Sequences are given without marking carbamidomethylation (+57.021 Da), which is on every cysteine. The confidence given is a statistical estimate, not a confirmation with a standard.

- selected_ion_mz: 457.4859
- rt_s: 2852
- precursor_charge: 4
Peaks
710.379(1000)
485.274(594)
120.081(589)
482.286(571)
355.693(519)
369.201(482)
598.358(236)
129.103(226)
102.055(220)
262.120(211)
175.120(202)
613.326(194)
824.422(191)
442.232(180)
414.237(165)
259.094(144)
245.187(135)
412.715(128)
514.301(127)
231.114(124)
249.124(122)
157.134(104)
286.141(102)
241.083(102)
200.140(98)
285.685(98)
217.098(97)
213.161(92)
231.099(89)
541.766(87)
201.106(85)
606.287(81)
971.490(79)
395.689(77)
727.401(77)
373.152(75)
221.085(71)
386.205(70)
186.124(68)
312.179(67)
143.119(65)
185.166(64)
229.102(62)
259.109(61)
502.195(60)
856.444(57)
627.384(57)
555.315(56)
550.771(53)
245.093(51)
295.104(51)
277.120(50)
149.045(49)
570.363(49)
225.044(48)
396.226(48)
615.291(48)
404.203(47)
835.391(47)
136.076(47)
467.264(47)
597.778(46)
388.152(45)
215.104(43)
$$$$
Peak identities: 175.12 y1 +R, 312.18 y2 +H, 369.20 y3 +G, 482.29 y4 +L, 613.33 y5 +M, 710.38 y6 +P, 355.69 y6++, 824.42 y7 +N, 412.72 y7++, 971.49 y8 +F, 550.77 y9++ +E, 615.29 y10++ +E, 200.14 b2 +AK, 414.24 b4 +VD, 485.27 b5 +A, 598.36 b6 +L, 727.40 b7 +E, 856.44 b8 +E, 404.20 y7-NH3++, 541.77 y9-H2O++, 606.29 y10-H2O++, 396.23 b4-H2O, 467.26 b5-H2O, 570.36 a6, 201.11 internal PM-CO, 215.10 internal VD, 229.10 internal PM, 231.10 internal EE-CO, 241.08 internal EE-H2O, 249.12 internal EF-CO, 259.09 internal EE, 259.11 internal EF-H2O, 262.12 internal FN, 277.12 internal EF, 286.14 internal VDA, 102.06 imm. E, 120.08 imm. F
Peptide: AKVDALEEFNPMLGHR
Assignment confidence: 0.99
Mods: none
Chemical formula: C80H127N23O24S
Calculated mass: 1825.9145 Da
Mass error: -0.0 ppm
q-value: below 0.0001
Observed mass: 1825.914 Da
Residues whose order the peaks leave open: A1-K2, V3-D4

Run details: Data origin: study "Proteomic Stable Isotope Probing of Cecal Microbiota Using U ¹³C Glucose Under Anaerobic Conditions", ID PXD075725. The sample: organism: mouse cecal microbiota; treatment: 100% U-13C glucose labelling; medium: deoxygenated M9 medium with 0.3 g/L sodium thioglycolate; setting: anaerobic incubation. Enzyme: trypsin. Recorded with HCD fragmentation (instrument: Orbitrap Fusion Lumos).